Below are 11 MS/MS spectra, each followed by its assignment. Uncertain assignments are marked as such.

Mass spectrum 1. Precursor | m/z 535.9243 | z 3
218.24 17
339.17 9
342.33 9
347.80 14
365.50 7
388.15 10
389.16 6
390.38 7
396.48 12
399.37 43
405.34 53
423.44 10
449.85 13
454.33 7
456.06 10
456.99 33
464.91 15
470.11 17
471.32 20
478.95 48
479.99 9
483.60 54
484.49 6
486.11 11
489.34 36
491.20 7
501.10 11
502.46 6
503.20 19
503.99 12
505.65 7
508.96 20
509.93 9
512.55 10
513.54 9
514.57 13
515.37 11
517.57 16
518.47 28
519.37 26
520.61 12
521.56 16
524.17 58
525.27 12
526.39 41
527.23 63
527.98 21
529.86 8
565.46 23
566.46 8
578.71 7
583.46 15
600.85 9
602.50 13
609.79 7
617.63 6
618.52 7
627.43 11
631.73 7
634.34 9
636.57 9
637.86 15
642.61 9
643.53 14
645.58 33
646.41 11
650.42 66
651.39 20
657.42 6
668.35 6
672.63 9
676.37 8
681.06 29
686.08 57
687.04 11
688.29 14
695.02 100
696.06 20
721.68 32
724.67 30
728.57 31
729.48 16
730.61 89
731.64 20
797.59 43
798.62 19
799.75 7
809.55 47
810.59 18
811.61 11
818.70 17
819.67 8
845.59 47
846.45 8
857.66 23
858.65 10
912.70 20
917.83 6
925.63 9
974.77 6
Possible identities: {"VHVTQEDFDM[Oxidation]AVAK": 0.99}
Cleavages seen: 8 of 13
Marked peaks:
218.24  y2
650.42  y6
797.59  y7
399.37  y7++
456.99  y8++
521.56  y9++
565.46  b5
347.80  b6++
809.55  b7
405.34  b7++
478.95  b8++
609.79  b10++
645.58  b11++
695.02  b12++
730.61  b13++
390.38  y7-H2O++
566.46  b5 isotope
651.39  y6 isotope
798.62  y7 isotope
810.59  b7 isotope

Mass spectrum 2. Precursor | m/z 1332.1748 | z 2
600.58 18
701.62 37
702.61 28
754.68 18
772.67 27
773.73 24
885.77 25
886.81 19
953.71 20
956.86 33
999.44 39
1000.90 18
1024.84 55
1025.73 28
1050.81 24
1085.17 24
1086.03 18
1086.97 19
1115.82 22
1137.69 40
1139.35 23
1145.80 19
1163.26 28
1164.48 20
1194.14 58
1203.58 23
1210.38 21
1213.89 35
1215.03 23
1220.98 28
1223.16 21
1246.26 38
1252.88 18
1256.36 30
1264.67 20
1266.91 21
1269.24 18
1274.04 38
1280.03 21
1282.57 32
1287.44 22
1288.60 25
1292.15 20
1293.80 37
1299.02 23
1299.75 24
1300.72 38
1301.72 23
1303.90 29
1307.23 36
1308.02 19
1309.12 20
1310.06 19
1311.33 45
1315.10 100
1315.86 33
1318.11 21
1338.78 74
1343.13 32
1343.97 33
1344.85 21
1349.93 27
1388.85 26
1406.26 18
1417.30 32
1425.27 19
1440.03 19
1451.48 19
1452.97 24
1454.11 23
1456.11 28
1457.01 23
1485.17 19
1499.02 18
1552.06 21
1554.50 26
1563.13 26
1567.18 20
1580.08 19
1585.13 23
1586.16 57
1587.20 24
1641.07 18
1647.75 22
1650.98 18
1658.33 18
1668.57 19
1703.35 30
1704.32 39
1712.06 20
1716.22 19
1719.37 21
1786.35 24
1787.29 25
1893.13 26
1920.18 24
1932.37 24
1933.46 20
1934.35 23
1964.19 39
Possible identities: {"GGYPLMIM[Oxidation]AEEIEQEALATLVVNR": 0.70, "GGYPLM[Oxidation]IMAEEIEQEALATLVVNR": 0.20}
Marked peaks (first sequence):
600.58  y5
701.62  y6
772.67  y7
885.77  y8
956.86  y9
1213.89  y11
1343.13  y12
1456.11  y13
1585.13  y14
754.68  y7-H2O
1303.90  y23++ or b12-H2O
1215.03  y11 isotope
1343.97  y12 isotope
1457.01  y13 isotope

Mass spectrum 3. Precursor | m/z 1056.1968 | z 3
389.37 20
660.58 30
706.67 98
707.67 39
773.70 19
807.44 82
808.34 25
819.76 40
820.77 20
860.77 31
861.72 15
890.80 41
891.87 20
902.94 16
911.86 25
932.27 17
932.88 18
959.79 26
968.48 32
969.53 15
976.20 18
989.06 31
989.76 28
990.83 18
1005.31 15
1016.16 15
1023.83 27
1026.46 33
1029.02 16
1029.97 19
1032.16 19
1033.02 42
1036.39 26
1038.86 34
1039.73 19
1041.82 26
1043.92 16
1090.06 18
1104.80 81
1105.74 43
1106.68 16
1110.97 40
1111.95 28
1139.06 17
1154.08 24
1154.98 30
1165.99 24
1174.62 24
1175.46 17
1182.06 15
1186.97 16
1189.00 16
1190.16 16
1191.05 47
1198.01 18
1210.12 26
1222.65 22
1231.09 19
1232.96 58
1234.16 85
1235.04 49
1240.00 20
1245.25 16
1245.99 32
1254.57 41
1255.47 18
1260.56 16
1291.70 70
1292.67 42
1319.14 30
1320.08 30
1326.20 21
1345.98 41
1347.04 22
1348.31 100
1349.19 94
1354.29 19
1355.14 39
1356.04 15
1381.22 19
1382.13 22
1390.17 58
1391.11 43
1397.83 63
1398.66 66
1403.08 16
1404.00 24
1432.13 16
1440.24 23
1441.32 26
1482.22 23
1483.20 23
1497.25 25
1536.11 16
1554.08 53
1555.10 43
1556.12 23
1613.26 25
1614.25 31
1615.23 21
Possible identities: {"FAANLMTPYKPAAASASELQDESIEAATLR": 0.90}
Cleavages seen: 10 of 29
Marked peaks:
389.37  y3
660.58  y6
773.70  y7
860.77  y8
989.76  y9
1104.80  y10
1232.96  y11
1345.98  y12
1260.56  y24++
911.86  b18++
968.48  b19++
1032.16  b20++
1198.01  b23++
1254.57  b24++
1354.29  b26++
1390.17  b27++
1189.00  b23-H2O++
861.72  y8 isotope
990.83  y9 isotope
1105.74  y10 isotope
1347.04  y12 isotope

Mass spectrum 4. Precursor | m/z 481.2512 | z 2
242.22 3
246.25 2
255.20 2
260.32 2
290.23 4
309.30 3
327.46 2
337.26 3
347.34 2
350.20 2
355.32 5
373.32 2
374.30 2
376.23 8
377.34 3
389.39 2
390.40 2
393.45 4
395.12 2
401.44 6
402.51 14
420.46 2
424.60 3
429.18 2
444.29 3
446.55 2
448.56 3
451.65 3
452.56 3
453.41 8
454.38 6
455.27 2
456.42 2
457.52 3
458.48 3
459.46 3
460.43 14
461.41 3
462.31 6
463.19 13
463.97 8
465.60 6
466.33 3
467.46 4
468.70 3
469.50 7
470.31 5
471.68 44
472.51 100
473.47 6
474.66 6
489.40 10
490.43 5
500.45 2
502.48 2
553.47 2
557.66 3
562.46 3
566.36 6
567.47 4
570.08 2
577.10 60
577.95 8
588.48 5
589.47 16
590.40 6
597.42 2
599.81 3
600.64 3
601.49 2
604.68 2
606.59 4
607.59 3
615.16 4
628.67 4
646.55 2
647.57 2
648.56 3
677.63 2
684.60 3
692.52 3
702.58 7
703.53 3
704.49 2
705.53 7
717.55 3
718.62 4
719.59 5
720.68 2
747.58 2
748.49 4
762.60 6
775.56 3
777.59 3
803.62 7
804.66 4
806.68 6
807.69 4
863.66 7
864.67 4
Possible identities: {"SATLEIDGR": 0.95}
Cleavages seen: 5 of 8
Marked peaks:
347.34  y3
460.43  y4
589.47  y5
803.62  y7
402.51  y7++
260.32  b3
373.32  b4
502.48  b5
242.22  b3-H2O
355.32  b4-H2O
472.51  prec-H2O++
461.41  y4 isotope
590.40  y5 isotope
804.66  y7 isotope

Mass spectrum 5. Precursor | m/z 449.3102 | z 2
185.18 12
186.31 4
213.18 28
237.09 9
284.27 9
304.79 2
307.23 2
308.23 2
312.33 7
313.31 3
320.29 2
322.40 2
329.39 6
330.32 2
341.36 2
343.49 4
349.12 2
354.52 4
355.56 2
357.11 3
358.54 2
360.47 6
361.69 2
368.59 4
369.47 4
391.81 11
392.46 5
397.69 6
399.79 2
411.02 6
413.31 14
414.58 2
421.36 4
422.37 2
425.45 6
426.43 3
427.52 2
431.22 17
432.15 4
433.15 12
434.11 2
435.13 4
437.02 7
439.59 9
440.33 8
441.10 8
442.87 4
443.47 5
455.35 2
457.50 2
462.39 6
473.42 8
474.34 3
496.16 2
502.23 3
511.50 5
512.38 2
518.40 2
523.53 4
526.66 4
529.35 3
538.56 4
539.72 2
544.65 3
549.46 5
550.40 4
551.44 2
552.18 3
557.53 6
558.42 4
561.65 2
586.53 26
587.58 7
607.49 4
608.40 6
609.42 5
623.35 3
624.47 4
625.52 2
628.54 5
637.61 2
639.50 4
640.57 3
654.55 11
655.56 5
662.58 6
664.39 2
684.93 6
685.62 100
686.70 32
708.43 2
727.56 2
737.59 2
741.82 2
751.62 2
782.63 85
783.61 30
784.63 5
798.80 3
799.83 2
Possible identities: {"VLVLLNVK": 0.98}
Cleavages seen: 5 of 7
Marked peaks:
473.42  y4
586.53  y5
685.62  y6
213.18  b2
312.33  b3
425.45  b4
538.56  b5
751.62  b7
185.18  a2
284.27  a3
440.33  prec-H2O++
474.34  y4 isotope
539.72  b5 isotope
587.58  y5 isotope
686.70  y6 isotope

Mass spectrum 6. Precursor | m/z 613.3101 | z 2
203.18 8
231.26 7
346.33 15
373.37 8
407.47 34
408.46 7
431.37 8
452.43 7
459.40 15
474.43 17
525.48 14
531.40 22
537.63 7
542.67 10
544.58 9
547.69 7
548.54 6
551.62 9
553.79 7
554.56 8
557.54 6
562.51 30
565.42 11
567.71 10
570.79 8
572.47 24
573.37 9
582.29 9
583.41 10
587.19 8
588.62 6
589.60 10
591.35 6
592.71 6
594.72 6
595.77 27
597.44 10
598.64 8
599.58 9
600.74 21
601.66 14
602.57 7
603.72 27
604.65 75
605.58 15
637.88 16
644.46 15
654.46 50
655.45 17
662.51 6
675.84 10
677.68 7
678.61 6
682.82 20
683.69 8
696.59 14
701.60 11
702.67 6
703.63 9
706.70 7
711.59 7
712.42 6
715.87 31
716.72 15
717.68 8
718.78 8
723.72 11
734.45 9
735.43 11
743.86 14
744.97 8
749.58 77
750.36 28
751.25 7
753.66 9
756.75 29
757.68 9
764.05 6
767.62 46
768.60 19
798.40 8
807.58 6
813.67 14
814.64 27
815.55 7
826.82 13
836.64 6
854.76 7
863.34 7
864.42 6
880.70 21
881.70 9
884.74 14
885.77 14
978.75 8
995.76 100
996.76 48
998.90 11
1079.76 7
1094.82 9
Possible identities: {"MVDLLENYTK": 0.99}
Cleavages seen: 8 of 9
Marked peaks:
525.48  y4
654.46  y5
767.62  y6
880.70  y7
995.76  y8
1094.82  y9
346.33  b3
459.40  b4
572.47  b5
701.60  b6
815.55  b7
1079.76  b9
554.56  b5-H2O
431.37  a4
604.65  prec-H2O++
573.37  b5 isotope
655.45  y5 isotope
702.67  b6 isotope
768.60  y6 isotope
881.70  y7 isotope
996.76  y8 isotope

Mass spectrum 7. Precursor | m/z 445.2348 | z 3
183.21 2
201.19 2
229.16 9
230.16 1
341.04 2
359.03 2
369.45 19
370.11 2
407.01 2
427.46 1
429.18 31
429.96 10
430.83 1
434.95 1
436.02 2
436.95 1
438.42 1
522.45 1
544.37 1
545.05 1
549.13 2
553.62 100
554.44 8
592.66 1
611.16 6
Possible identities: {"LDPSHYVFSLR": 0.90}
Cleavages seen: 2 of 10
Marked peaks:
553.62  y9++
369.45  y9+++
611.16  y10++
229.16  b2

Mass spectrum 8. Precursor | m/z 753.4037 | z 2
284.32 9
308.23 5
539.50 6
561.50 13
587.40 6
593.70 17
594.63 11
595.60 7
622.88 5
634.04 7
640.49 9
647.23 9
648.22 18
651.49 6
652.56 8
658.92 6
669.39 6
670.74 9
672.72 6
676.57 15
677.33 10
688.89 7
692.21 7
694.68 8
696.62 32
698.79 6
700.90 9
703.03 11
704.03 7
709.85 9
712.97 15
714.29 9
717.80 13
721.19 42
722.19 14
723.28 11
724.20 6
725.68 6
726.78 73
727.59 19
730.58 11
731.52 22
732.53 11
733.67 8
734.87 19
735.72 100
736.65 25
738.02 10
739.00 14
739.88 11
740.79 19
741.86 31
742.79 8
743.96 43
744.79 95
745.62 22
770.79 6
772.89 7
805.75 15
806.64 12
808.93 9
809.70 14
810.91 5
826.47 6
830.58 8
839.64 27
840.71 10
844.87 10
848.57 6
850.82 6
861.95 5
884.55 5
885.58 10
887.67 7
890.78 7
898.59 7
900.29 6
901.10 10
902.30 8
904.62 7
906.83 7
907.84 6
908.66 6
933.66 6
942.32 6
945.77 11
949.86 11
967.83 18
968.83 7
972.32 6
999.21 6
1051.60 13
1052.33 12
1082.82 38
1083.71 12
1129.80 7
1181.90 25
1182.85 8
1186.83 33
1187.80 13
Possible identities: {"NPIVDKYDLSSVR": 0.99}
Cleavages seen: 8 of 12
Marked peaks:
561.50  y5
676.57  y6
839.64  y7
967.83  y8
1082.82  y9
1181.90  y10
648.22  y11++
696.62  y12++
539.50  b5
830.58  b7
945.77  b8
744.79  prec-H2O++
840.71  y7 isotope
968.83  y8 isotope
1083.71  y9 isotope
1182.85  y10 isotope

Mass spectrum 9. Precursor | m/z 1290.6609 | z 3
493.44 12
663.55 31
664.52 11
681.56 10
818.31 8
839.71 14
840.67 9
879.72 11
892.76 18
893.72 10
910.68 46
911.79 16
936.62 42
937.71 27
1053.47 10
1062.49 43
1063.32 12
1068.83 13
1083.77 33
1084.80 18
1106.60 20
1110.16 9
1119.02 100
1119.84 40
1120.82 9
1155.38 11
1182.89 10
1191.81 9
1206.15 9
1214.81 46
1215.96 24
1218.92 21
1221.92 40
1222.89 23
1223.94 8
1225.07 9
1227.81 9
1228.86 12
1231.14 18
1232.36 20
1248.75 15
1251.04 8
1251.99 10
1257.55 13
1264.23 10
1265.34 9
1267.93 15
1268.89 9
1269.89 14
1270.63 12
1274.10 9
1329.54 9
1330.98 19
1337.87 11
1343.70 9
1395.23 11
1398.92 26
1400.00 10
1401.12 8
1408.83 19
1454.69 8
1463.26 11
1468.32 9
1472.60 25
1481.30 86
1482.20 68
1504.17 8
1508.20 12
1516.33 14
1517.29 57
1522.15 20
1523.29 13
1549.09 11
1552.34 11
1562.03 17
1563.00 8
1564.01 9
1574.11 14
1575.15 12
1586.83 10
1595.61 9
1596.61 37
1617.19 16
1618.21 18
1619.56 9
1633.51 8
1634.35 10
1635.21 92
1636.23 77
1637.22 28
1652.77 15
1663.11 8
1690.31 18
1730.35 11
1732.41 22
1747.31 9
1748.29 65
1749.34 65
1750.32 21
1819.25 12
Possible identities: {"AQPLGTISAAPWGSALILPISYTYIAMM[Oxidation]GSEGLTSASK": 0.80, "AQPLGTISAAPWGSALILPISYTYIAM[Oxidation]MGSEGLTSASK": 0.10}
Marked peaks (first sequence):
493.44  y5
663.55  y7
879.72  y9
936.62  y10
1083.77  y11
1214.81  y12
1398.92  y14
1562.03  y15
1663.11  y16
1062.49  y20++
1119.02  y21++
681.56  b7
839.71  b9
910.68  b10
1251.04  b13
1337.87  b14
1408.83  b15
1522.15  b16
1635.21  b17
1748.29  b18
1155.38  b23++
1819.25  b36++
892.76  b10-H2O
1617.19  b17-H2O
1595.61  y31++ or b31-H2O++
664.52  y7 isotope
840.67  b9 isotope
893.72  b10-H2O isotope
911.79  b10 isotope
937.71  y10 isotope
1084.80  y11 isotope
1215.96  y12 isotope
1400.00  y14 isotope
1523.29  b16 isotope
1563.00  y15 isotope
1636.23  b17 isotope
1749.34  b18 isotope

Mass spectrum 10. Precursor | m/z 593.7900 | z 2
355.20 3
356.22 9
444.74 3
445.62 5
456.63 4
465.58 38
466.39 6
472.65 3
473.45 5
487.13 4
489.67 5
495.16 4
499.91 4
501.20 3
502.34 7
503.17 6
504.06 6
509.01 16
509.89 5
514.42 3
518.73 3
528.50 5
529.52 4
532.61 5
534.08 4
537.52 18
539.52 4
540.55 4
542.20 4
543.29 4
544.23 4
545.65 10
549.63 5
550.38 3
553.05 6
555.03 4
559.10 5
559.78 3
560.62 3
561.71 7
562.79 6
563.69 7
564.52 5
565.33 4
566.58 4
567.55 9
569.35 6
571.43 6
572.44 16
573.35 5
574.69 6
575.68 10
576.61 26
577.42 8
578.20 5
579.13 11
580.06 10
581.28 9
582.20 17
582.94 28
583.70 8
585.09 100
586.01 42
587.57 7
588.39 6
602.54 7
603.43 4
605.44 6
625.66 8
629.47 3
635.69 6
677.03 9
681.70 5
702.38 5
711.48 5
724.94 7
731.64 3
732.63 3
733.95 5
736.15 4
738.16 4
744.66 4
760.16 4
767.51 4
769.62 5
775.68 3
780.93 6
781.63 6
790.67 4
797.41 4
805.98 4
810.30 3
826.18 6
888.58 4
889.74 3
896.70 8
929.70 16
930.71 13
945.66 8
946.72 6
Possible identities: {"EQPTEDQLAR": 0.85, "none of these": 0.15}
Cleavages seen: 2 of 9
Marked peaks:
929.70  y8
465.58  y8++
355.20  b3
810.30  b7-H2O
585.09  prec-H2O++

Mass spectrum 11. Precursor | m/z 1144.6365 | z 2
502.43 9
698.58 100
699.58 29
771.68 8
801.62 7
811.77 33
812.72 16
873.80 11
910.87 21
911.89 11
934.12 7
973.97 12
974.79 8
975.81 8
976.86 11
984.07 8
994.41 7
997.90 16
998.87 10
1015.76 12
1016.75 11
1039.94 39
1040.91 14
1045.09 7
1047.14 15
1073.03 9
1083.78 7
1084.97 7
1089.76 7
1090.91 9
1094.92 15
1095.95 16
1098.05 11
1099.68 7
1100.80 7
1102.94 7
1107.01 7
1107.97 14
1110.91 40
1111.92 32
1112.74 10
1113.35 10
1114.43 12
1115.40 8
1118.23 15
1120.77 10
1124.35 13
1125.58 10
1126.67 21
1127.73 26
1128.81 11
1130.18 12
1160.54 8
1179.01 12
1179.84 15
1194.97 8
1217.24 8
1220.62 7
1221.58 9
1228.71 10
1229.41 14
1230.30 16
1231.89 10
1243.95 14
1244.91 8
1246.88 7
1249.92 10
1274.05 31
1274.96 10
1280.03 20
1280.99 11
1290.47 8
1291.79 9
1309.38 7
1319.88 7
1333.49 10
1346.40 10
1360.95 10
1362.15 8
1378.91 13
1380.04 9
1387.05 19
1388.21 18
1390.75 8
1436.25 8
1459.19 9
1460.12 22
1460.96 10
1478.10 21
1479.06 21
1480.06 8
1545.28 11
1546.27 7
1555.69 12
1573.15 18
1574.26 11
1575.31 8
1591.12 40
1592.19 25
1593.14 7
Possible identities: {"EMASVLLSALYAEVIPVGQIGK": 0.90}
Cleavages seen: 8 of 21
Marked peaks:
502.43  y5
698.58  y7
811.77  y8
910.87  y9
1039.94  y10
1110.91  y11
1274.05  y12
1387.05  y13
1015.76  b10
1179.01  b11
1249.92  b12
1378.91  b13
1478.10  b14
1591.12  b15
1231.89  b12-H2O
1360.95  b13-H2O
1573.15  b15-H2O
699.58  y7 isotope
812.72  y8 isotope
911.89  y9 isotope
1040.91  y10 isotope
1111.92  y11 isotope
1274.96  y12 isotope
1362.15  b13-H2O isotope
1380.04  b13 isotope
1388.21  y13 isotope
1479.06  b14 isotope
1574.26  b15-H2O isotope
1592.19  b15 isotope

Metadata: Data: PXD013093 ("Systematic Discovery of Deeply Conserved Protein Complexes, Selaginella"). Origin (species): Selaginella moellendorffii. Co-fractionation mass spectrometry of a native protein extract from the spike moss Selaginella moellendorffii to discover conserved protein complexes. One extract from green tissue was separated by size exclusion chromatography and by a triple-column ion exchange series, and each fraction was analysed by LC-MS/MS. Proteolysis: trypsin. Acquired on Orbitrap Fusion Lumos. Fragment masses are of low resolution, good to about 0.5 m/z.